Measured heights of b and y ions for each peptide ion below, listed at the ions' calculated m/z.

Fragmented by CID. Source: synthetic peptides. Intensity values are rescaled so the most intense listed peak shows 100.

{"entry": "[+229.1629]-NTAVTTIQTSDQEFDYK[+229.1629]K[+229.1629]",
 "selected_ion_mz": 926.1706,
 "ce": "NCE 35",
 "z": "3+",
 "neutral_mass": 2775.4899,
 "peaks": [[344.213, 11, "b1"], [367.270, 3, "y2^2"], [376.276, 18, "y1"], [445.261, 15, "b2"], [448.802, 88, "y3^2"], [506.316, 8, "y4^2"], [516.298, 35, "b3"], [615.366, 42, "b4"], [644.371, 9, "y6^2"], [708.400, 100, "y7^2"], [716.414, 22, "b5"], [733.534, 15, "y2"], [765.914, 13, "y8^2"], [817.462, 26, "b6"], [859.954, 29, "y10^2"], [896.597, 37, "y3"], [930.546, 14, "b7"], [980.525, 18, "y12^2"], [1011.624, 19, "y4"], [1031.049, 11, "y13^2"], [1058.604, 22, "b8"], [1081.573, 51, "y14^2"], [1131.107, 16, "y15^2"], [1158.692, 21, "y5"], [1159.652, 20, "b9"], [1166.625, 23, "y16^2"], [1201.118, 24, "b17^2"], [1217.149, 17, "y17^2"], [1246.684, 3, "b10"], [1287.735, 11, "y6"], [1361.711, 40, "b11"], [1415.793, 6, "y7"], [1489.770, 3, "b12"], [1530.820, 4, "y8"], [1617.852, 6, "y9"], [1618.812, 11, "b13"], [1718.900, 5, "y10"], [1765.881, 1, "b14"], [1846.959, 2, "y11"], [1880.907, 18, "b15"]]}

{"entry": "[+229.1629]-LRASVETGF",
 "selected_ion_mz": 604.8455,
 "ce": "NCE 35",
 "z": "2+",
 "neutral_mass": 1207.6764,
 "peaks": [[223.108, 9, "y2"], [324.155, 6, "y3"], [329.216, 8, "b4^2"], [343.254, 4, "b1"], [378.750, 10, "b5^2"], [433.722, 1, "y8^2"], [443.271, 100, "b6^2"], [453.198, 2, "y4"], [493.795, 40, "b7^2"], [499.355, 8, "b2"], [522.306, 94, "b8^2"], [552.266, 3, "y5"], [570.393, 3, "b3"], [639.298, 2, "y6"], [657.424, 4, "b4"], [710.336, 1, "y7"], [756.493, 13, "b5"], [866.437, 6, "y8"], [885.536, 37, "b6"], [986.583, 10, "b7"], [1043.605, 11, "b8"]]}

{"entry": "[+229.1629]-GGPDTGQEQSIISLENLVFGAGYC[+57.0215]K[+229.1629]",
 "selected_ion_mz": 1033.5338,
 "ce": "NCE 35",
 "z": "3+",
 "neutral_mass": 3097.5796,
 "peaks": [[344.213, 2, "b2"], [376.276, 19, "y1"], [442.729, 2, "y6^2"], [516.263, 5, "y7^2"], [536.306, 29, "y2"], [556.293, 7, "b4"], [565.797, 2, "y8^2"], [657.341, 17, "b5"], [679.360, 2, "y10^2"], [699.370, 40, "y3"], [714.362, 5, "b6"], [743.882, 5, "y11^2"], [756.391, 100, "y4"], [800.424, 5, "y12^2"], [827.428, 33, "y5"], [842.421, 10, "b7"], [884.450, 93, "y6"], [900.482, 5, "y14^2"], [957.024, 10, "y15^2"], [971.463, 19, "b8"], [1000.540, 19, "y16^2"], [1064.569, 5, "y17^2"], [1099.522, 26, "b9"], [1129.090, 10, "y18^2"], [1130.587, 26, "y8"], [1186.554, 10, "b10"], [1193.120, 7, "y19^2"], [1221.630, 7, "y20^2"], [1243.671, 7, "y9"], [1272.154, 5, "y21^2"], [1299.638, 31, "b11"], [1329.668, 5, "y22^2"], [1357.714, 7, "y10"], [1406.705, 2, "y24^2"], [1412.722, 48, "b12"], [1486.756, 5, "y11"], [1499.754, 5, "b13"], [1612.838, 7, "b14"], [1741.881, 2, "b15"], [1913.040, 5, "y15"]]}

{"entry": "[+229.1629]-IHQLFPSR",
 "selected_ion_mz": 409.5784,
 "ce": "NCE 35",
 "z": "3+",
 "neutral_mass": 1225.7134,
 "peaks": [[131.579, 2, "y2^2"], [175.119, 17, "y1"], [180.106, 2, "y3^2"], [240.660, 5, "b2^2"], [253.640, 14, "y4^2"], [262.151, 5, "y2"], [304.690, 98, "b3^2"], [310.182, 3, "y5^2"], [343.254, 7, "b1"], [359.204, 65, "y3"], [361.232, 100, "b4^2"], [374.211, 20, "y6^2"], [434.766, 18, "b5^2"], [442.741, 22, "y7^2"], [480.313, 59, "b2"], [483.292, 5, "b6^2"], [506.272, 53, "y4"], [526.808, 3, "b7^2"], [608.372, 14, "b3"], [619.356, 25, "y5"], [721.456, 2, "b4"], [747.415, 2, "y6"]]}

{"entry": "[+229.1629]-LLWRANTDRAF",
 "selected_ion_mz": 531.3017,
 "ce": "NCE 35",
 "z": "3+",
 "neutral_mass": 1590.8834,
 "peaks": [[166.086, 9, "y1"], [343.254, 17, "b1"], [393.224, 48, "y3"], [399.763, 22, "b4^2"], [456.338, 48, "b2"], [492.303, 17, "b6^2"], [508.251, 13, "y4"], [542.827, 9, "b7^2"], [568.783, 9, "y9^2"], [600.340, 100, "b8^2"], [609.299, 30, "y5"], [625.325, 26, "y10^2"], [642.418, 17, "b3"], [723.342, 22, "y6"], [794.379, 30, "y7"]]}

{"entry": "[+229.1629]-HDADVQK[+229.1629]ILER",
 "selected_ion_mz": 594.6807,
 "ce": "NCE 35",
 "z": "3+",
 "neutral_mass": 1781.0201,
 "peaks": [[175.119, 2, "y1"], [334.664, 3, "b4^2"], [367.229, 2, "b1"], [417.246, 2, "y3"], [444.297, 1, "y5^2"], [448.227, 2, "b6^2"], [482.256, 16, "b2"], [508.327, 2, "y6^2"], [530.330, 2, "y4"], [553.293, 1, "b3"], [557.861, 100, "y7^2"], [626.856, 10, "b7^2"], [650.893, 25, "y9^2"], [668.320, 35, "b4"], [683.398, 10, "b8^2"], [708.406, 11, "y10^2"], [739.940, 11, "b9^2"], [767.389, 4, "b5"], [804.461, 28, "b10^2"]]}

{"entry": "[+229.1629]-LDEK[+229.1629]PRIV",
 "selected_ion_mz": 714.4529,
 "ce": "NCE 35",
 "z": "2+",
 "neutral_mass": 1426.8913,
 "peaks": [[231.170, 2, "y2"], [343.254, 14, "b1"], [387.271, 2, "y3"], [421.295, 13, "y5^2"], [458.281, 100, "b2"], [472.794, 4, "b4^2"], [484.324, 26, "y4"], [485.816, 62, "y6^2"], [521.321, 2, "b5^2"], [543.329, 9, "y7^2"], [587.324, 38, "b3"], [599.371, 41, "b6^2"], [655.913, 40, "b7^2"], [841.582, 48, "y5"], [944.582, 17, "b4"], [970.625, 86, "y6"], [1041.635, 2, "b5"], [1085.652, 24, "y7"]]}

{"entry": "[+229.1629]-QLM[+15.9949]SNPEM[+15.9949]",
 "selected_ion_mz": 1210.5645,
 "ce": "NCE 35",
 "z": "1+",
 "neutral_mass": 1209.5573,
 "peaks": [[358.229, 5, "b1"], [392.149, 2, "y3"], [471.313, 8, "b2"], [618.348, 10, "b3"], [705.380, 8, "b4"], [819.423, 100, "b5"], [853.343, 7, "y7"], [916.476, 4, "b6"], [1045.519, 51, "b7"]]}

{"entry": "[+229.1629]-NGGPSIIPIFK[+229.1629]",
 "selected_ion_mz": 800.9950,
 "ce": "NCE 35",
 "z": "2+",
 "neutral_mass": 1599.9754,
 "peaks": [[344.213, 6, "b1"], [376.276, 20, "y1"], [401.235, 5, "b2"], [458.256, 11, "b3"], [523.344, 22, "y2"], [523.844, 5, "y7^2"], [555.309, 2, "b4"], [572.371, 1, "y8^2"], [636.428, 3, "y3"], [642.341, 12, "b5"], [733.481, 100, "y4"], [755.425, 44, "b6"], [846.565, 28, "y5"], [868.509, 64, "b7"], [959.649, 4, "y6"], [965.562, 2, "b8"], [1046.681, 2, "y7"], [1078.646, 10, "b9"], [1143.734, 10, "y8"], [1200.755, 5, "y9"], [1225.714, 8, "b10"], [1257.777, 8, "y10"]]}

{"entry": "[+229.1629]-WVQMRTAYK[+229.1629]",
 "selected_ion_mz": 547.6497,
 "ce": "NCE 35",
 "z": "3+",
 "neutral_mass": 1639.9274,
 "peaks": [[188.642, 4, "y1^2"], [270.173, 3, "y2^2"], [376.276, 76, "y1"], [416.250, 34, "b1"], [434.266, 6, "y5^2"], [465.763, 93, "b5^2"], [499.786, 9, "y6^2"], [515.318, 64, "b2"], [516.287, 22, "b6^2"], [539.339, 100, "y2"], [551.805, 6, "b7^2"], [563.816, 21, "y7^2"], [610.376, 63, "y3"], [613.350, 76, "y8^2"], [633.337, 42, "b8^2"], [643.377, 79, "b3"], [711.424, 93, "y4"], [774.417, 27, "b4"], [1102.603, 1, "b7"], [1265.666, 1, "b8"]]}

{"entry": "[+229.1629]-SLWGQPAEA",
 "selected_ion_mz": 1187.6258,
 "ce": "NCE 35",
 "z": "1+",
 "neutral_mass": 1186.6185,
 "peaks": [[387.187, 1, "y4"], [430.286, 8, "b2"], [572.267, 1, "y6"], [616.366, 16, "b3"], [673.387, 15, "b4"], [758.347, 1, "y7"], [801.446, 100, "b5"], [871.431, 2, "y8"], [898.498, 3, "b6"], [969.536, 13, "b7"], [1098.578, 47, "b8"]]}

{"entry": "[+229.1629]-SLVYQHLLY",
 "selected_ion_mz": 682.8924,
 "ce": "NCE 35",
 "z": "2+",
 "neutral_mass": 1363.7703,
 "peaks": [[479.271, 65, "b6^2"], [529.355, 4, "b3"], [535.813, 100, "b7^2"], [545.308, 2, "y4"], [592.355, 58, "b8^2"], [692.418, 2, "b4"], [820.477, 17, "b5"], [957.536, 4, "b6"]]}

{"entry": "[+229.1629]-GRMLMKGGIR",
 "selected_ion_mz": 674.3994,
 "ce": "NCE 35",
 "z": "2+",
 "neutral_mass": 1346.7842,
 "peaks": [[287.192, 3, "b1"], [288.203, 15, "y2"], [331.194, 11, "y6^2"], [345.224, 30, "y3"], [387.736, 10, "y7^2"], [402.246, 3, "y4"], [443.293, 8, "b2"], [473.780, 19, "b6^2"], [502.291, 3, "b7^2"], [530.341, 38, "y5"], [531.307, 5, "y9^2"], [574.333, 27, "b3"], [587.344, 8, "b9^2"], [661.381, 33, "y6"], [687.417, 16, "b4"], [774.465, 10, "y7"], [818.458, 3, "b5"], [905.506, 41, "y8"], [946.553, 5, "b6"], [1003.574, 25, "b7"], [1060.596, 100, "b8"], [1061.607, 32, "y9"], [1173.680, 92, "b9"]]}